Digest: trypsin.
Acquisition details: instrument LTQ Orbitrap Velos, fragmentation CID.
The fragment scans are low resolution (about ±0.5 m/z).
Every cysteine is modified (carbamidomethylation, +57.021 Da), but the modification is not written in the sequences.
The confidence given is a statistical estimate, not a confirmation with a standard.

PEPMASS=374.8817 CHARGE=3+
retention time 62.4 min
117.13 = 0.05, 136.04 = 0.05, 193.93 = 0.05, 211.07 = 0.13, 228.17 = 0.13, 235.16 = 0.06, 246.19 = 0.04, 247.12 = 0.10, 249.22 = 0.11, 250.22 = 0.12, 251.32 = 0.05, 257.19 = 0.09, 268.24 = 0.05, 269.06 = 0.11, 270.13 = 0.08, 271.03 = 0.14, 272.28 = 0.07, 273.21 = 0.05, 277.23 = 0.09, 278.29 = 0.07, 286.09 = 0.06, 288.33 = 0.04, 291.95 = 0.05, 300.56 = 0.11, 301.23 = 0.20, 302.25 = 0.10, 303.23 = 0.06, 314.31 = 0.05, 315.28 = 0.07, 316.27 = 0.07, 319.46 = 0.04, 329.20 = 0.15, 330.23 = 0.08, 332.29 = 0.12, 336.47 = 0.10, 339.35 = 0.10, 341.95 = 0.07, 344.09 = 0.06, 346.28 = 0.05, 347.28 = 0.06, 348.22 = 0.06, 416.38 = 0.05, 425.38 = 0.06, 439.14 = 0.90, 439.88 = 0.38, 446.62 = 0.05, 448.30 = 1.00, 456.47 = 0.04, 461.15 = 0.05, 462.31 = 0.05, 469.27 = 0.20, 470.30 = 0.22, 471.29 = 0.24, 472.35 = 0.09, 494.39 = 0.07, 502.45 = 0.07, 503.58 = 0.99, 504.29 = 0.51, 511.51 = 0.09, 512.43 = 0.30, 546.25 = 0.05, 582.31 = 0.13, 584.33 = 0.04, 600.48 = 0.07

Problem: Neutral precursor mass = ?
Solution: 1121.623 Da; that is (m/z − 1.00728) times 3.

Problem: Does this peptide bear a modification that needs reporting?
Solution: Modified: yes (a heavy SILAC label on R9).

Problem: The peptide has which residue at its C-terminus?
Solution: R, arginine.

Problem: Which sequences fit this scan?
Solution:
1) VQEAIIHFR(+10.01)	99%

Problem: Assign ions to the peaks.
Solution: [(211.07, "b2-NH3"), (228.17, "b2"), (271.03, "b5 2+"), (329.20, "a3"), (332.29, "y2"), (448.30, "y7 2+"), (469.27, "y3"), (512.43, "y8 2+"), (582.31, "y4")]

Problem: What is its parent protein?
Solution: Anaphase-promoting complex subunit 7 (ANAPC7, Q9UJX3), residues 355 to 363.